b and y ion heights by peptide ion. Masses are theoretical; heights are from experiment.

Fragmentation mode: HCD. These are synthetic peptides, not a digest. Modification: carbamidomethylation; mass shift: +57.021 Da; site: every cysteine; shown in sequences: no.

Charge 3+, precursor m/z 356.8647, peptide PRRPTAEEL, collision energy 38
132.102 = 959 [y1]
205.635 = 90 [b3(2+)]
254.161 = 320 [b2]
304.685 = 569 [b5(2+)]
340.204 = 849 [b6(2+)]
404.725 = 999 [b7(2+)]
410.262 = 120 [b3]
469.246 = 80 [b8(2+)]
507.315 = 40 [b4]
608.363 = 110 [b5]
679.400 = 100 [b6]
808.442 = 40 [b7]

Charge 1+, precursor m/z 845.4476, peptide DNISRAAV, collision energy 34
118.086 = 10 [y1]
230.077 = 410 [b2]
260.160 = 20 [y3]
343.161 = 180 [b3]
416.262 = 50 [y4]
503.294 = 70 [y5]
586.294 = 240 [b5]
616.378 = 30 [y6]
657.331 = 70 [b6]
728.369 = 70 [b7]
730.421 = 999 [y7]

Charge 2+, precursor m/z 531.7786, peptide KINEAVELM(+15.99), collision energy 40
166.053 = 999 [y1]
242.186 = 20 [b2]
279.137 = 240 [y2]
356.229 = 20 [b3]
485.272 = 40 [b4]
556.309 = 90 [b5]
655.377 = 80 [b6]
784.420 = 70 [b7]
897.504 = 10 [b8]

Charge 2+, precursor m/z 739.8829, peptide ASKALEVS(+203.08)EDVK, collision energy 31
147.113 = 230 [y1]
159.076 = 40 [b2]
246.181 = 729 [y2]
287.171 = 230 [b3]
358.208 = 629 [b4]
361.208 = 130 [y3]
471.293 = 270 [b5]
490.251 = 90 [y4]
600.335 = 210 [b6]
660.848 = 90 [y10(2+)]
699.404 = 280 [b7]
704.364 = 20 [y11(2+)]
780.362 = 80 [y5]
879.431 = 140 [y6]
989.515 = 999 [b8]
1008.473 = 210 [y7]
1121.557 = 240 [y8]
1192.594 = 220 [y9]
1233.584 = 20 [b10]

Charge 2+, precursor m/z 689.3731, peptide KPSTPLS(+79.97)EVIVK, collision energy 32
147.113 = 999 [y1]
226.155 = 839 [b2]
246.181 = 899 [y2]
313.187 = 80 [b3]
359.265 = 280 [y3]
414.235 = 270 [b4]
458.334 = 150 [y4]
587.376 = 120 [y5]
625.326 = 200 [y11(2+)]
754.375 = 70 [y6]
920.412 = 130 [b8]
964.511 = 270 [y8]
1019.481 = 270 [b9]
1132.565 = 160 [b10]
1231.633 = 140 [b11]
1249.644 = 140 [y11]

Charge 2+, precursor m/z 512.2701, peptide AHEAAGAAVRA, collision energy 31
209.103 = 929 [b2]
246.156 = 40 [y2]
338.146 = 450 [b3]
345.224 = 10 [y3]
409.183 = 130 [b4]
416.262 = 20 [y4]
467.746 = 40 [b10(2+)]
476.752 = 539 [y10(2+)]
480.220 = 110 [b5]
487.299 = 40 [y5]
544.320 = 270 [y6]
608.279 = 20 [b7]
615.357 = 300 [y7]
679.316 = 20 [b8]
686.394 = 559 [y8]
815.437 = 999 [y9]

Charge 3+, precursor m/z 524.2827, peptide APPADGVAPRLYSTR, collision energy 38
169.097 = 180 [b2]
175.119 = 210 [y1]
266.150 = 20 [b3]
363.199 = 20 [y3]
446.754 = 30 [y7(2+)]
482.272 = 40 [y8(2+)]
526.262 = 20 [y4]
531.806 = 20 [y9(2+)]
560.317 = 549 [y10(2+)]
617.831 = 130 [y11(2+)]
639.346 = 40 [y5]
648.341 = 20 [b13(2+)]
653.349 = 220 [y12(2+)]
701.875 = 999 [y13(2+)]
750.402 = 20 [y14(2+)]
892.500 = 10 [y7]
1045.579 = 10 [b11]

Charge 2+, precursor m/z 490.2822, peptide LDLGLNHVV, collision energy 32
118.086 = 140 [y1]
217.155 = 50 [y2]
229.118 = 999 [b2]
342.202 = 60 [b3]
354.214 = 270 [y3]
376.227 = 120 [y7(2+)]
399.224 = 80 [b4]
468.257 = 250 [y4]
512.308 = 40 [b5]
581.341 = 140 [y5]
638.362 = 889 [y6]
751.446 = 629 [y7]
763.410 = 60 [b7]
866.473 = 509 [y8]

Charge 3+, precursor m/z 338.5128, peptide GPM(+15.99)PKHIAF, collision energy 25
155.081 = 80 [b2]
166.086 = 999 [y1]
237.123 = 180 [y2]
302.117 = 50 [b3]
332.665 = 430 [b6(2+)]
356.711 = 60 [y6(2+)]
389.207 = 190 [b7(2+)]
424.726 = 130 [b8(2+)]
430.228 = 140 [y7(2+)]
478.755 = 170 [y8(2+)]
487.266 = 20 [y4]
527.265 = 60 [b5]
615.361 = 20 [y5]
664.324 = 330 [b6]
712.414 = 80 [y6]
777.408 = 10 [b7]

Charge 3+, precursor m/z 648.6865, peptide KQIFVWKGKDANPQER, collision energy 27
175.119 = 375 [y1]
257.161 = 250 [b2]
304.162 = 125 [y2]
370.245 = 375 [b3]
479.241 = 125 [y8(2+)]
507.752 = 500 [y9(2+)]
529.273 = 625 [y4]
571.799 = 250 [y10(2+)]
615.853 = 125 [b10(2+)]
616.382 = 250 [b5]
664.839 = 375 [y11(2+)]
714.353 = 875 [y6]
787.907 = 750 [y13(2+)]
802.461 = 250 [b6]
829.380 = 625 [y7]
844.449 = 999 [y14(2+)]
908.479 = 625 [y15(2+)]
1014.496 = 625 [y9]

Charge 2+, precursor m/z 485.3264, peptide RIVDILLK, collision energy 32
147.113 = 410 [y1]
260.197 = 310 [y2]
355.732 = 10 [b6(2+)]
369.261 = 20 [b3]
373.281 = 50 [y3]
484.288 = 629 [b4]
486.365 = 120 [y4]
597.372 = 699 [b5]
710.456 = 999 [b6]
823.540 = 350 [b7]

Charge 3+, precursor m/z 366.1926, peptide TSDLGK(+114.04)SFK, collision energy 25
147.113 = 320 [y1]
189.087 = 310 [b2]
294.181 = 160 [y2]
304.114 = 210 [b3]
312.179 = 200 [y4(2+)]
340.690 = 30 [y5(2+)]
381.213 = 490 [y3]
397.232 = 320 [y6(2+)]
454.745 = 70 [y7(2+)]
475.733 = 40 [b8(2+)]
498.261 = 100 [y8(2+)]
623.351 = 589 [y4]
680.373 = 999 [y5]
793.457 = 210 [y6]

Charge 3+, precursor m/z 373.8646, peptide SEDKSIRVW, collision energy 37
205.097 = 180 [y1]
217.082 = 130 [b2]
304.166 = 80 [y2]
332.109 = 20 [b3]
394.742 = 40 [y6(2+)]
408.714 = 40 [b7(2+)]
452.256 = 10 [y7(2+)]
460.204 = 20 [b4]
460.267 = 380 [y3]
547.236 = 20 [b5]
573.351 = 330 [y4]
660.383 = 999 [y5]
788.478 = 70 [y6]
903.505 = 20 [y7]

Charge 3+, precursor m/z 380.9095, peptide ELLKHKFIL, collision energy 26
132.102 = 999 [y1]
245.186 = 47 [y2]
329.208 = 62 [y5(2+)]
375.237 = 749 [b6(2+)]
393.255 = 109 [y6(2+)]
448.771 = 78 [b7(2+)]
449.797 = 203 [y7(2+)]
505.313 = 187 [b8(2+)]
506.339 = 140 [y8(2+)]
520.349 = 62 [y4]
657.408 = 125 [y5]
785.503 = 47 [y6]